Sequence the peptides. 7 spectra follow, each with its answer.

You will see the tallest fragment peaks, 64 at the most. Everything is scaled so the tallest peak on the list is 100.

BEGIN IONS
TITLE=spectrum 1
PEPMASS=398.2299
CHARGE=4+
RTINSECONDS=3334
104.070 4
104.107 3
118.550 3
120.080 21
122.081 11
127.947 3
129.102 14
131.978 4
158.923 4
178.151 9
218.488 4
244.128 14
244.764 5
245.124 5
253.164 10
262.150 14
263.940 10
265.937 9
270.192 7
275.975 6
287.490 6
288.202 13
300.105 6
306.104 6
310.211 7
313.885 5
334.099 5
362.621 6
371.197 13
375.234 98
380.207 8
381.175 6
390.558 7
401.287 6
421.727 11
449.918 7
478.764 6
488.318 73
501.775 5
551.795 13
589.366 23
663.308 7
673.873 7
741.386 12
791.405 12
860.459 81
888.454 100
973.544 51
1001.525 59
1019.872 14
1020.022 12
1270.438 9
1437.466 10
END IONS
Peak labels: 262.150 (y(2)) | 375.234 (y(3)) | 488.318 (y(4)) | 589.366 (y(5)) | 741.386 (b(6)) | 371.197 (b(6)²⁺) | 888.454 (b(7)) | 551.795 (b(9)²⁺) | 245.124 (y(2)-NH3) | 673.873 (y(11)-H2O²⁺) | 860.459 (a(7)) | 270.192 (int IR) | 120.080 (imm(F))
Best candidate: PKTREEFLTLIRS
Probability correct: 98%
Mods: none | Error: -2.0 ppm | Observed mass: 1588.890 Da | Order taken from the database: P1-E6, R12-S13

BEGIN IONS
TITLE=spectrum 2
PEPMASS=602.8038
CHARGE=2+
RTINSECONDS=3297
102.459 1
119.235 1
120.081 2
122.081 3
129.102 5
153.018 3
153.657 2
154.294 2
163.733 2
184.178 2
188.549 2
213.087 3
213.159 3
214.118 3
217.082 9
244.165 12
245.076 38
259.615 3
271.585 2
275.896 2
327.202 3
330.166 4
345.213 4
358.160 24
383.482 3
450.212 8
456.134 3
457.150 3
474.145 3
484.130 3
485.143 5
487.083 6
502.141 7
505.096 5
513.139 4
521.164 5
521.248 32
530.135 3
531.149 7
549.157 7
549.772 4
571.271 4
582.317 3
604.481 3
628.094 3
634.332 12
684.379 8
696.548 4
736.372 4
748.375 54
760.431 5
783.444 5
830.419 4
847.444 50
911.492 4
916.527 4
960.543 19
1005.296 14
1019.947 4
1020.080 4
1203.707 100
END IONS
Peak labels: 450.212 (y(3)) | 521.248 (y(4)) | 634.332 (y(5)) | 748.375 (y(6)) | 847.444 (y(7)) | 245.076 (b(2)) | 358.160 (b(3)) | 571.271 (b(5)) | 911.492 (b(8)) | 684.379 (y(6)-CH4SO) | 783.444 (y(7)-CH4SO) | 830.419 (y(7)-NH3) | 217.082 (a(2)) | 330.166 (a(3)) | 213.159 (int IV) | 214.118 (int VN) | 327.202 (int IVN)
Best candidate: DEIVNIARQM[Oxidation]
Probability correct: 99%
Mods: oxidation on M10 | Error: +1.1 ppm | Observed mass: 1203.593 Da | Order taken from the database: D1-E2, Q9-M10

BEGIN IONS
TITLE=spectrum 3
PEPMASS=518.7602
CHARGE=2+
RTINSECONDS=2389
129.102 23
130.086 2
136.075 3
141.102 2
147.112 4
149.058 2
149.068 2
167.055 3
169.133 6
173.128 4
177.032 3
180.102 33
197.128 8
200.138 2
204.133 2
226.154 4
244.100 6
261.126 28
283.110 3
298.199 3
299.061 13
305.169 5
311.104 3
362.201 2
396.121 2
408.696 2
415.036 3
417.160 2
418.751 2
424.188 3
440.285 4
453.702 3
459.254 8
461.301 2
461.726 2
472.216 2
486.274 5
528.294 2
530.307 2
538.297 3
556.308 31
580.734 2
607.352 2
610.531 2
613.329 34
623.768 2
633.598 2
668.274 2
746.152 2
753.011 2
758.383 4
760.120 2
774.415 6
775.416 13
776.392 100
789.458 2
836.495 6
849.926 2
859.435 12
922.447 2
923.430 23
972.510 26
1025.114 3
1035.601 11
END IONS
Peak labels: 147.112 (y(1)) | 204.133 (y(2)) | 362.201 (y(4)) | 459.254 (y(5)) | 556.308 (y(6)) | 613.329 (y(7)) | 776.392 (y(8)) | 923.430 (y(9)) | 261.126 (b(2)) | 424.188 (b(3)) | 129.102 (y(1)-H2O) | 130.086 (y(1)-NH3) | 538.297 (y(6)-H2O) | 758.383 (y(8)-H2O) | 453.702 (y(9)-NH3²⁺) | 197.128 (b(2)-CH4SO) | 283.110 (int M[Oxidation]Y-CO) | 311.104 (int M[Oxidation]Y) | 136.075 (imm(Y))
Best candidate: LM[Oxidation]YGPPGTGK
Probability correct: 99%
Mods: oxidation on M2 | Error: -0.1 ppm | Observed mass: 1035.506 Da | Order taken from the database: G7-T8

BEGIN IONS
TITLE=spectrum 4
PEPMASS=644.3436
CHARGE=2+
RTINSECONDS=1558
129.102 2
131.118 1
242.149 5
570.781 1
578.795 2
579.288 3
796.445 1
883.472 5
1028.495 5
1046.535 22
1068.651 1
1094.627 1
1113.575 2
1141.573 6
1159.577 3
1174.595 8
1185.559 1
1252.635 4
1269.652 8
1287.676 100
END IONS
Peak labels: 796.445 (y(6)) | 883.472 (y(7)) | 1046.535 (y(8)) | 1174.595 (y(9)) | 242.149 (b(2)) | 1028.495 (b(8)) | 1141.573 (b(9)) | 129.102 (y(1)-H2O) | 578.795 (y(9)-H2O²⁺) | 579.288 (y(9)-NH3²⁺) | 1113.575 (a(9)) | 1287.676 (p)
Best candidate: IQYSNHRELK
Probability correct: 99%
Mods: none | Error: -0.4 ppm | Observed mass: 1286.673 Da | Order taken from the database: N5-E8

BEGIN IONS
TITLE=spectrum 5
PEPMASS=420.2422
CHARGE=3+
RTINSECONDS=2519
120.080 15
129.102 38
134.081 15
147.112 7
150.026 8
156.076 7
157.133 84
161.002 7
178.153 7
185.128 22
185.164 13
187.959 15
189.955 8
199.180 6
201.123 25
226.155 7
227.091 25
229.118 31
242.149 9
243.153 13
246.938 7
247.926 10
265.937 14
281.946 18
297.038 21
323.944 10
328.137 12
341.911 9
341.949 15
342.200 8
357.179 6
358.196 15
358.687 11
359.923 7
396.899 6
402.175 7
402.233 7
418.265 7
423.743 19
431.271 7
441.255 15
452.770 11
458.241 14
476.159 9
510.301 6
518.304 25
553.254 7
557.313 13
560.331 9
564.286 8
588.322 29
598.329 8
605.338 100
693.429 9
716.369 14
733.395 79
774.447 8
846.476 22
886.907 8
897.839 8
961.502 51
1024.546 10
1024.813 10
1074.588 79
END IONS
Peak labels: 147.112 (y(1)) | 431.271 (y(4)) | 518.304 (y(5)) | 605.338 (y(6)) | 733.395 (y(7)) | 846.476 (y(8)) | 423.743 (y(8)²⁺) | 961.502 (y(9)) | 1074.588 (y(10)) | 185.128 (b(2)) | 129.102 (y(1)-H2O) | 201.123 (y(2)-NH3) | 716.369 (y(7)-NH3) | 358.196 (y(7)-H2O²⁺) | 358.687 (y(7)-NH3²⁺) | 1024.546 (b(10)-NH3) | 157.133 (a(2)) | 229.118 (int LD) | 242.149 (int IQ) | 342.200 (int LLD) | 357.179 (int DIQ)
Best candidate: ALLDIQSSGRAK
Probability correct: 99%
Mods: none | Error: +0.5 ppm | Observed mass: 1257.705 Da | Order taken from the database: A1-L2, G9-A11

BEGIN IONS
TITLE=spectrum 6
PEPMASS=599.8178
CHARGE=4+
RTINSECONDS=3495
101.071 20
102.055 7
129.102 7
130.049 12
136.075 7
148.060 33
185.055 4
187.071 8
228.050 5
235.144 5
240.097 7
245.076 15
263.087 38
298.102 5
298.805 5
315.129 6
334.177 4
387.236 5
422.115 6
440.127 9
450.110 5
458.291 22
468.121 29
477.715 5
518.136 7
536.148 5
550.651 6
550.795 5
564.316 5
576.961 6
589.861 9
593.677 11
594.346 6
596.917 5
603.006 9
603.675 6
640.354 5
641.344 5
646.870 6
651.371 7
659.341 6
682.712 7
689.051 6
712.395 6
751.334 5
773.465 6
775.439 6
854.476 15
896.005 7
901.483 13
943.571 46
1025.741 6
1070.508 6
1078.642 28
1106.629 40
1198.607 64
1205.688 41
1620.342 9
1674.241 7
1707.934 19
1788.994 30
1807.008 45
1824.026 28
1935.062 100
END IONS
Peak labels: 148.060 (y(1)) | 263.087 (y(2)) | 773.465 (b(6)) | 387.236 (b(6)²⁺) | 943.571 (b(8)) | 1106.629 (b(9)) | 646.870 (b(11)²⁺) | 775.439 (b(13)²⁺) | 1707.934 (b(15)) | 854.476 (b(15)²⁺) | 1807.008 (b(16)) | 603.006 (b(16)³⁺) | 1935.062 (b(17)) | 130.049 (y(1)-H2O) | 245.076 (y(2)-H2O) | 594.346 (b(10)-H2O²⁺) | 1788.994 (b(16)-H2O) | 1078.642 (a(9)) | 187.071 (int AD) | 315.129 (int QAD) | 334.177 (int GIY) | 101.071 (imm(Q)) | 102.055 (imm(E)) | 136.075 (imm(Y))
Best candidate: IRKFLDGIYVSEKGTVQQADE
Probability correct: 99%
Mods: none | Error: +1.6 ppm | Observed mass: 2395.242 Da | Order taken from the database: I1-D6, G7-I8, V10-S11, E12-K13, G14-T15, Q18-A19

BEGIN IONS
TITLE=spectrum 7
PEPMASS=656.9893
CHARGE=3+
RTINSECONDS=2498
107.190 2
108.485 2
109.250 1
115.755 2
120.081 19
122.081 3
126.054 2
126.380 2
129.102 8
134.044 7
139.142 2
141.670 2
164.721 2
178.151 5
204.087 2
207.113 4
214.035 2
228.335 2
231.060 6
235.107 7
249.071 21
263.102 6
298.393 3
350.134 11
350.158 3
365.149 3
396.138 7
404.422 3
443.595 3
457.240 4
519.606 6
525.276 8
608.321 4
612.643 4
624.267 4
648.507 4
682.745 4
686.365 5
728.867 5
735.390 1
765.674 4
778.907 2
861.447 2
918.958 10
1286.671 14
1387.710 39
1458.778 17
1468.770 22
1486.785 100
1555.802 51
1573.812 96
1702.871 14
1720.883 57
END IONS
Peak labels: 134.044 (y(1)) | 249.071 (y(2)) | 396.138 (y(3)) | 608.321 (b(11)²⁺) | 1286.671 (b(12)) | 1387.710 (b(13)) | 1486.785 (b(14)) | 1573.812 (b(15)) | 1720.883 (b(16)) | 231.060 (y(2)-H2O) | 1468.770 (b(14)-H2O) | 735.390 (b(14)-NH3²⁺) | 1555.802 (b(15)-H2O) | 778.907 (b(15)-NH3²⁺) | 1702.871 (b(16)-H2O) | 207.113 (int SF-CO) | 235.107 (int SF) | 263.102 (int FD) | 350.134 (int SFD) | 120.081 (imm(F))
Best candidate: TDRETGKLKGEATVSFDD
Probability correct: 90%
Mods: none | Error: +1.2 ppm | Observed mass: 1967.946 Da | Order taken from the database: T1-E11

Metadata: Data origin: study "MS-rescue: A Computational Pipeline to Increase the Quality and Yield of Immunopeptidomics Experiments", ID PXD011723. The analysed material came from Homo sapiens. The peptides were measured without protease digestion. Instrument of acquisition: Orbitrap Fusion Lumos.